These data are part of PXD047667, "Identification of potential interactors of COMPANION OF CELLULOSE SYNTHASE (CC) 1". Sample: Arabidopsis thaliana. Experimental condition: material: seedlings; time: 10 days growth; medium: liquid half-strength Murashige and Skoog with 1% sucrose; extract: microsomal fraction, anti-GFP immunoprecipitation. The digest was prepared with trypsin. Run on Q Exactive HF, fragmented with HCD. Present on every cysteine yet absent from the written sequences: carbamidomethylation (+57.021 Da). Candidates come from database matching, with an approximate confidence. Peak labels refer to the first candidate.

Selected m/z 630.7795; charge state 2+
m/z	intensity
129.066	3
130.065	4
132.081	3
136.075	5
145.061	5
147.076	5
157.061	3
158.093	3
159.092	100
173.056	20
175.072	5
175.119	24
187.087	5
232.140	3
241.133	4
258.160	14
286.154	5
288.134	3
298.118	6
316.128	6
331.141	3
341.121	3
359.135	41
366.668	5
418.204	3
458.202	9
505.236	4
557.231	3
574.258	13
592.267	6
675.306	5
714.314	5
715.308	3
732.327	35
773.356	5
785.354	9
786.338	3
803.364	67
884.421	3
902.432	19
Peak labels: 175.12 -> y_1 +R, 732.33 -> y_6, 366.67 -> y_6++, 286.15 -> b_2 +RE, 786.34 -> b_6, 158.09 -> y_1-NH3, 458.20 -> y_4-NH3, 714.31 -> y_6-H2O, 715.31 -> y_6-NH3
Ranking:
- REQDEQDANR (very likely)
Error: -3.7 ppm
Share of listed intensity explained: 20%
Cleavages seen: 4 of 9
From protein: Protein kinase domain-containing protein (AXX17_ATUG01130, A0A178U890)
Organism: Arabidopsis thaliana
Stretches of unproven order: R1-E2, Q3-D4, E5-Q6, D7-N9